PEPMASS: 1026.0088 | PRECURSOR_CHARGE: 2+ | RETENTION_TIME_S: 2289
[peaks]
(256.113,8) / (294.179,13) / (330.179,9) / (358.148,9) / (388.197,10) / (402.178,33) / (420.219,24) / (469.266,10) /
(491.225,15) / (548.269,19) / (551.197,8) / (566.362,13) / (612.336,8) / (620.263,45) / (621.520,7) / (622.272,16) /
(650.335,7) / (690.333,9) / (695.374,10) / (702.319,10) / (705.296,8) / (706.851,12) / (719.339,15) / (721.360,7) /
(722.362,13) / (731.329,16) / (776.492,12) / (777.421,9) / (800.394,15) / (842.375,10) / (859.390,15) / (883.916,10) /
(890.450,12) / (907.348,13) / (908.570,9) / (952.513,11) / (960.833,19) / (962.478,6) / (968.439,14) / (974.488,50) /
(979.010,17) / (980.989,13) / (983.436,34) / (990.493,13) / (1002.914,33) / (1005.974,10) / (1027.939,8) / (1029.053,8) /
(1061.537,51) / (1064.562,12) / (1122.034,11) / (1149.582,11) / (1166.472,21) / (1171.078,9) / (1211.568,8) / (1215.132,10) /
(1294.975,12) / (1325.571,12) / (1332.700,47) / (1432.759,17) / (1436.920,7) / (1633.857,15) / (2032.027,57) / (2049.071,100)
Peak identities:
mz,ion
294.179,y2 +FK
721.360,y5 +TYY
974.488,y8 +PGV
1061.537,y9 +S
1332.700,y12 +TGL
491.225,b4
620.263,b5 +E
719.339,b6 +V
990.493,b9 +TGL
402.178,b3-H2O
702.319,b6-NH3
859.390,b8-H2O
Sequences that fit:
1. (cam)-NTFAEVTGLSPGVTYYFK - less likely

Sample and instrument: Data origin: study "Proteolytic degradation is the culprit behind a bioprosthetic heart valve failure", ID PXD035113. Source species: Homo sapiens. The protease used was trypsin. The instrument was maXis.